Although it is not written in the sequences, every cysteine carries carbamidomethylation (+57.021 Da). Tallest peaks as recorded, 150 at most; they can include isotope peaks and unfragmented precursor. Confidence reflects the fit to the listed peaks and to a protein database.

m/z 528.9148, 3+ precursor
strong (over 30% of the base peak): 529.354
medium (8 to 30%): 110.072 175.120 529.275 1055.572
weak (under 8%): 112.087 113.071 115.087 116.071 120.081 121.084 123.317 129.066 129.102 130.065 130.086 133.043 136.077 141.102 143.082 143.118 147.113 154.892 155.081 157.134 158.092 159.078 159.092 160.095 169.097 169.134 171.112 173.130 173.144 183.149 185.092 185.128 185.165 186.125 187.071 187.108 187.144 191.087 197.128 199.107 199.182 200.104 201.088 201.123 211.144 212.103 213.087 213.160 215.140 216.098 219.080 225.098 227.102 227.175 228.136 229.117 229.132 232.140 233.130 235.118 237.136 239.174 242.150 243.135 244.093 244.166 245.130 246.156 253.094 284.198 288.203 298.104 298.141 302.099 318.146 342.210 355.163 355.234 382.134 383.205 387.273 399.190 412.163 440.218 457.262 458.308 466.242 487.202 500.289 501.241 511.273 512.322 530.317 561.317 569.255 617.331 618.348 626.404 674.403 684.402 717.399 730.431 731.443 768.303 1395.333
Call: DHEWAETVDDVLR (very strong, 99%)
PTMs: none | Molecular formula: C68H101N19O25 | Calculated mass: 1583.7216 Da | Precursor mass error: +0.6 ppm | Cleavages seen: 7 of 12 | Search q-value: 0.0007 | Source protein: Aerobic glycerol-3-phosphate dehydrogenase (glpD2, A0ABY3ZA67) | Residues: 497-509 | Protein's organism: Streptomyces rimosus | Neutral mass: 1583.723 Da | Order taken from the database: D1-H2, W4-E6, T7-V8
Identified fragments:
* 110.072 = imm(H)
* 112.087 = imm(R-NH3)
* 158.092 = y1-NH3
* 159.092 = imm(W)
* 160.095 = imm(W) 13C
* 175.120 = y1
* 225.098 = a2
* 243.135 = y4-NH3++
* 253.094 = b2
* 288.203 = y2
* 382.134 = b3
* 387.273 = y3
* 617.331 = y5
* 768.303 = b6

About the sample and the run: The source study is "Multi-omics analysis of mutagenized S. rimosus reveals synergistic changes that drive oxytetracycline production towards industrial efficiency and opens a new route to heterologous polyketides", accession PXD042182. The sample derives from Streptomyces rimosus subsp. rimosus. The sample: material: cells. The protein sample was treated with trypsin for digestion. The peptides were measured on Q Exactive HF. Charge deconvolution was applied to those fragments whose charge was readable.